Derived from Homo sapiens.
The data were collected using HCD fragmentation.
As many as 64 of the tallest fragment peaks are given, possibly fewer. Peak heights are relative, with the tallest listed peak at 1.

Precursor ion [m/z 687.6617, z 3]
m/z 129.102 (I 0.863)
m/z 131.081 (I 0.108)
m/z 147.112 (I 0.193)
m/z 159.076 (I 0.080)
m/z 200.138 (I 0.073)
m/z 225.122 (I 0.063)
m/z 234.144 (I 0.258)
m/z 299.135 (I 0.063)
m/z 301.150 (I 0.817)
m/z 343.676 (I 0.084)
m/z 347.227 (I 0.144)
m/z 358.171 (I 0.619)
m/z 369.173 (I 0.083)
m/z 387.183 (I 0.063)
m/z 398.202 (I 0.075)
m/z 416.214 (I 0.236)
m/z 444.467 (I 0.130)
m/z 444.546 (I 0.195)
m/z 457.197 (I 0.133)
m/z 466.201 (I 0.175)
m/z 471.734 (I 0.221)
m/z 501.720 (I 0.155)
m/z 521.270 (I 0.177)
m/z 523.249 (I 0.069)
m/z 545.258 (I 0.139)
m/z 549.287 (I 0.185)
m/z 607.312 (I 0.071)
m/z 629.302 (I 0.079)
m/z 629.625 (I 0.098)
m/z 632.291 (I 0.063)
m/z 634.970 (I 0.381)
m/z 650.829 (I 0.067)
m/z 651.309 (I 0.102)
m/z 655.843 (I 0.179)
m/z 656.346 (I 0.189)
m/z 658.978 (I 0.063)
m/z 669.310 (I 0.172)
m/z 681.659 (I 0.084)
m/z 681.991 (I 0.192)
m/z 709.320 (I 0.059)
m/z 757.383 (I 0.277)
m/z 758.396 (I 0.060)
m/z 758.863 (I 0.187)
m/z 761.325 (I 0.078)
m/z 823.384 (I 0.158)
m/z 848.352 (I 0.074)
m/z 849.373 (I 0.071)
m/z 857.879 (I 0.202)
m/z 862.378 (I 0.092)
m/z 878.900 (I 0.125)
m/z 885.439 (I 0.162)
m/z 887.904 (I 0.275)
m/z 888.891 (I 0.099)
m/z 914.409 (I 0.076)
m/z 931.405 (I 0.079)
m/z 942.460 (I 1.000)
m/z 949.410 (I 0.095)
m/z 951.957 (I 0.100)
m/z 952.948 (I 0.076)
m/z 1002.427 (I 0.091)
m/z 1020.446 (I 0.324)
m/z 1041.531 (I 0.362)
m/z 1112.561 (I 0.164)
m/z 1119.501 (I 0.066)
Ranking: {"SAKEESESTAVGQAHSDISK": "almost certain"}
Modifications: none
Elemental formula: C83H137N25O36
Matched intensity: 71%
Cleavages seen: 17 of 19
Protein: A-kinase anchor protein 12 (AKAP12, Q02952)
Measured neutral mass: 2059.963 Da
Order not shown by the fragments: S1-A2, S16-D17
Labelled peaks: y1-H2O = 129.102, a2 = 131.081, y1 = 147.112, b2 = 159.076, int. AK = 200.138, y2 = 234.144, y6++ = 343.676, y3 = 347.227, b4-H2O = 398.202, b4 = 416.214, b9-H2O++ = 466.201, y9++ = 471.734, b10-H2O++ = 501.720, y10++ = 521.270, b5 = 545.258, y5 = 549.287, y12++ = 607.312, b6 = 632.291, y18+++ = 634.970, y13++ = 650.829, y6-NH3 = 669.310, precursor-H2O+++ = 681.659, precursor-NH3+++ = 681.991, y7 = 757.383, y15++ = 758.863, b7 = 761.325, y16++ = 823.384, b8 = 848.352, b17-NH3++ = 849.373, b17++ = 857.879, y17-H2O++ = 878.900, y8 = 885.439, y17++ = 887.904, b18++ = 914.409, b9-H2O = 931.405, y9 = 942.460, b9 = 949.410, y18++ = 951.957, b10-H2O = 1002.427, b10 = 1020.446, y10 = 1041.531, y11 = 1112.561, b11 = 1119.501